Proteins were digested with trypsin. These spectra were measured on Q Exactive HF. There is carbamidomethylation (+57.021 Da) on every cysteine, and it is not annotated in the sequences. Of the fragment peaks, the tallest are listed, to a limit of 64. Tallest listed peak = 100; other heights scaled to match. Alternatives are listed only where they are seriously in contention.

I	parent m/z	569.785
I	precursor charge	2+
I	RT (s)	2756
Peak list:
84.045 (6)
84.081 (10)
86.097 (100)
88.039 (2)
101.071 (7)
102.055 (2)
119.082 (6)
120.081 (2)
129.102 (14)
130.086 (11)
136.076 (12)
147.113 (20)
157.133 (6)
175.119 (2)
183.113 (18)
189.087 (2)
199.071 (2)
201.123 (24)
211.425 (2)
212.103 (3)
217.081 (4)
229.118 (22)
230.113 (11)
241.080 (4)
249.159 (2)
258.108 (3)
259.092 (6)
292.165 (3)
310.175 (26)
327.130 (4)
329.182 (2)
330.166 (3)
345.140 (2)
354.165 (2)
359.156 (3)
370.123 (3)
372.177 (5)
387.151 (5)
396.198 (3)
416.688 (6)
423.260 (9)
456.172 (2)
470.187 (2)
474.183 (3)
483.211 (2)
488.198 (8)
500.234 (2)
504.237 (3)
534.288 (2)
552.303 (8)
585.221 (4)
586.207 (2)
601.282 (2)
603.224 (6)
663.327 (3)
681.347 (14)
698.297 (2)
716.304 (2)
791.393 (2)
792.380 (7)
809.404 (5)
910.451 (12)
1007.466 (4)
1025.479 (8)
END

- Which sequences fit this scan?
  LDTQEEIYK (prob. 0.99)

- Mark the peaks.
  147.113 (y1 +K); 310.175 (y2 +Y); 423.260 (y3 +I); 552.303 (y4 +E); 681.347 (y5 +E); 809.404 (y6 +Q); 910.451 (y7 +T); 1025.479 (y8 +D); 229.118 (b2 +LD); 330.166 (b3 +T); 716.304 (b6 +QEE); 129.102 (y1-H2O); 130.086 (y1-NH3); 292.165 (y2-H2O); 534.288 (y4-H2O); 791.393 (y6-H2O); 792.380 (y6-NH3); 396.198 (y6-H2O^2); 1007.466 (y8-H2O); 504.237 (y8-H2O^2); 698.297 (b6-H2O); 201.123 (a2); 189.087 (DT-CO internal); 199.071 (DT-H2O internal); 212.103 (TQ-H2O internal); 217.081 (DT internal); 230.113 (TQ internal); 241.080 (EE-H2O internal); 258.108 (QE internal); 259.092 (EE internal); 327.130 (DTQ-H2O internal); 345.140 (DTQ internal); 354.165 (EEI-H2O internal); 359.156 (TQE internal); 372.177 (EEI internal); 387.151 (QEE internal); 474.183 (DTQE internal); 488.198 (TQEE internal); 500.234 (QEEI internal); 84.045 (imm E-H2O); 84.081 (imm K-NH3); 86.097 (imm L/I); 88.039 (imm D); 101.071 (imm Q); 102.055 (imm E); 136.076 (imm Y)

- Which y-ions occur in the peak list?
  y1, y2, y3, y4, y5, y6, y7 and y8.

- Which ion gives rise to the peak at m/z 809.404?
  The ion y6 accounts for m/z 809.404: the last 6 residues (QEEIYK), charge 1+.

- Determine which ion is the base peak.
  mz=86.097; ion=imm L/I; description=the immonium ion of leucine or isoleucine